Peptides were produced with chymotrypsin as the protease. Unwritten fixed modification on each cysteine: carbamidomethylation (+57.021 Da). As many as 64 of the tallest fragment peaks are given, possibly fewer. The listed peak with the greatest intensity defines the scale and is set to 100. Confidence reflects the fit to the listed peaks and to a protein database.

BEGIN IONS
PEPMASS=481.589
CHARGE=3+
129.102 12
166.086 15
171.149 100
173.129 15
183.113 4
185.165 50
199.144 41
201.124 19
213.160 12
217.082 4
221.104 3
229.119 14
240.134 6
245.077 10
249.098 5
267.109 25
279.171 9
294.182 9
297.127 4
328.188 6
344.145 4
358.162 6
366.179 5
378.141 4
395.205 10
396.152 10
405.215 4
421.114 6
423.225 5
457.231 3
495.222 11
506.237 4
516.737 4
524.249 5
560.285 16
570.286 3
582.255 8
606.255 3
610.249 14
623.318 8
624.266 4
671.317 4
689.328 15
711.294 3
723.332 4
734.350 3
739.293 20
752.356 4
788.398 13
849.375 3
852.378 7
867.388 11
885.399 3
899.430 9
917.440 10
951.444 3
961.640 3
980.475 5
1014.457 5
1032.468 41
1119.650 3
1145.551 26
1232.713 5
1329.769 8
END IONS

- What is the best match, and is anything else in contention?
  VVVLDEVEHEKF - 99%

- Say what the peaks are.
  {"y1": 166.086, "a2": 171.149, "internal VL-CO": 185.165, "b2": 199.144, "internal LD-CO": 201.124, "internal VL": 213.160, "internal DE-CO": 217.082, "internal LD": 229.119, "internal DE": 245.077, "internal EH-H2O": 249.098, "internal EH": 267.109, "y2": 294.182, "internal VLD": 328.188, "internal DEV": 344.145, "internal LDE": 358.162, "internal VEH": 366.179, "internal EHE-H2O": 378.141, "internal HEK": 395.205, "internal EHE": 396.152, "y3-H2O": 405.215, "y3": 423.225, "internal VLDE": 457.231, "internal EVEH": 495.222, "y8++": 516.737, "internal EHEK": 524.249, "y4": 560.285, "y5-H2O": 671.317, "y5": 689.328, "y6": 788.398, "y7-H2O": 899.430, "y7": 917.440, "y8-H2O": 1014.457, "y8": 1032.468, "y9": 1145.551}

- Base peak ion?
  The ion observed at m/z 171.149 is a2. It represents the first 2 residues (VV), charge 1+, minus CO.

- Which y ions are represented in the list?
  y1, y2, y3, y4, y5, y6, y7, y8 and y9.